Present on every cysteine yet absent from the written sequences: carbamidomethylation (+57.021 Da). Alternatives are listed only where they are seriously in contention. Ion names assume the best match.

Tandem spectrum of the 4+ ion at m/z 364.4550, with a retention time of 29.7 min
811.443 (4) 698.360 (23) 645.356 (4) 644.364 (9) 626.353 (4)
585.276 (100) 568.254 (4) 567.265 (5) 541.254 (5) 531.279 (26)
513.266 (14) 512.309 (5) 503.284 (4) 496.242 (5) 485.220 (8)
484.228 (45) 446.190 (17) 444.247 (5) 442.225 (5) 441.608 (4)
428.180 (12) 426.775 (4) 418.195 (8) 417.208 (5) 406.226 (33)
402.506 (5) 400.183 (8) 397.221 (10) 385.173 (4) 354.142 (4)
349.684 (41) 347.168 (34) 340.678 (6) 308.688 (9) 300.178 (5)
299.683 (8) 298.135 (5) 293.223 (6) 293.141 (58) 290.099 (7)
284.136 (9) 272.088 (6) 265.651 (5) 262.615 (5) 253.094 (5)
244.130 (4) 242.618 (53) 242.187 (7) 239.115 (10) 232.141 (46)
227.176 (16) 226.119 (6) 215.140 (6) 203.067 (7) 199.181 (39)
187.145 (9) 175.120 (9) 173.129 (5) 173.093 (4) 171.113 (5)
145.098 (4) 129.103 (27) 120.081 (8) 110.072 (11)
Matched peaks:
mz,ion
175.12,y1 +R
232.14,y2 +G
347.17,y3 +D
484.23,y4 +H
242.62,y4^2
585.28,y5 +T
293.14,y5^2
698.36,y6 +L
349.68,y6^2
811.44,y7 +L
406.23,y7^2
242.19,b2 +IK
444.25,b4 +SD
531.28,b5 +S
644.36,b6 +I
567.27,y5-H2O
568.25,y5-NH3
284.14,y5-H2O^2
340.68,y6-H2O^2
397.22,y7-H2O^2
513.27,b5-H2O
626.35,b6-H2O
503.28,a5
187.15,internal-LT-CO
199.18,internal-IL-CO
203.07,internal-SD
215.14,internal-LT
227.18,internal-IL
239.12,internal-TH
253.09,internal-HD
272.09,internal-SDS-H2O
290.10,internal-SDS
354.14,internal-THD
418.20,internal-KSDS
110.07,imm(H)
Putative peptide: IKSDSILLTHDGR
ID confidence: confident, 99%
PTMs: none
Precursor error: +1.4 ppm
From protein: Serine/threonine-protein kinase PAK 4 (PAK4, O96013)
Location: 441-453
Precursor neutral mass: 1453.791 Da
Order taken from the database: I1-K2, S3-D4

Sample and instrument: The sample was prepared from Homo sapiens. The technique used to fragment the peptides was HCD.